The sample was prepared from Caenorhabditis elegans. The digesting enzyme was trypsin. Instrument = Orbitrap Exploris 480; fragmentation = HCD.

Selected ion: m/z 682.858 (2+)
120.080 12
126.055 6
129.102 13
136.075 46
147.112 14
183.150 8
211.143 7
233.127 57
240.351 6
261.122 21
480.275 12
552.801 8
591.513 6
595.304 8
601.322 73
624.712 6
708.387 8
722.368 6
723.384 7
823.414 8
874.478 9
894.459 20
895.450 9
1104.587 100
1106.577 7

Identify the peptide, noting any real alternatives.
YPPIADIDSFVK
Confidence: 0.99

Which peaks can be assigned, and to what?
120.08,imm(F)
129.10,y1-H2O
136.08,imm(Y)
147.11,y1
211.14,int(PI)
233.13,a2
261.12,b2
480.28,y4
552.80,y10^2
595.30,y5
601.32,y11^2
708.39,y6
823.41,y7
894.46,y8
1104.59,y10

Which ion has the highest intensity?
m/z 1104.587 is assigned as y10, that is, the last 10 residues (PIADIDSFVK), charge 1+.

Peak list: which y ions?
y1, y4, y5, y6, y7, y8, y10 and y11.

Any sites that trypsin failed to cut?
No.

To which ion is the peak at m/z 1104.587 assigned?
What appears at m/z 1104.587 is y10, namely the last 10 residues (PIADIDSFVK), charge 1+.